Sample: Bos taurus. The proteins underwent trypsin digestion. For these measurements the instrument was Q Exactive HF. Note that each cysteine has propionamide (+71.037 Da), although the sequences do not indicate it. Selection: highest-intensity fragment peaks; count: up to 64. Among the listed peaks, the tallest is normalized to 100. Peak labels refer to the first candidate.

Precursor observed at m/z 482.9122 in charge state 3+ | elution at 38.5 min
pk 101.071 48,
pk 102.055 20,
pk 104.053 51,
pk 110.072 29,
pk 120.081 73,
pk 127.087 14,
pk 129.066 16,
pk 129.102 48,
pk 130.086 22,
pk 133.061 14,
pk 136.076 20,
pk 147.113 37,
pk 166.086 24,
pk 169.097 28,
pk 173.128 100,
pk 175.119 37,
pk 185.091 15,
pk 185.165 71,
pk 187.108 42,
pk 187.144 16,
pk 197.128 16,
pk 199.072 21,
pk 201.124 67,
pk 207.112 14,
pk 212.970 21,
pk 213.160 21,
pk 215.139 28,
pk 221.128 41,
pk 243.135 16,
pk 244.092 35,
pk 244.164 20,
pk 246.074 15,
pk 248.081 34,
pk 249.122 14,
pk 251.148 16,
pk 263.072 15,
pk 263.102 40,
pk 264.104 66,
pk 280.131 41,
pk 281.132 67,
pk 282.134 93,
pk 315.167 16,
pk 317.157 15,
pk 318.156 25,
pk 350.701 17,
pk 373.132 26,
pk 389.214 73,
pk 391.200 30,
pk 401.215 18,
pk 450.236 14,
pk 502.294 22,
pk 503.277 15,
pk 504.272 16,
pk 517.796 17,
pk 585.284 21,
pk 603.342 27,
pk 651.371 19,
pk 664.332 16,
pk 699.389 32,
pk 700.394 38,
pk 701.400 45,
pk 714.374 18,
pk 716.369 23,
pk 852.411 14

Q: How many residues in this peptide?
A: Peptide length = 13 residues.

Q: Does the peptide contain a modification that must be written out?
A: No, none to report.

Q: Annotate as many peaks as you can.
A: y1 +K = 147.113; y4 +GGQ = 389.214; y5 +I = 502.294; y6 +T = 603.342; b2 +VI = 213.160; b5 +DQE = 585.284; y1-H2O = 129.102; y1-NH3 = 130.086; y3-NH3 = 315.167; y5-NH3²⁺ = 243.135; y7-NH3 = 714.374; a2 = 185.165; imm. Q = 101.071; imm. E = 102.055; imm. M = 104.053

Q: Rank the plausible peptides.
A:
  VIDQEMQTIGGQK - very high

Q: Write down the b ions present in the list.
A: b2 and b5.

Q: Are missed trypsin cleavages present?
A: Count: 0.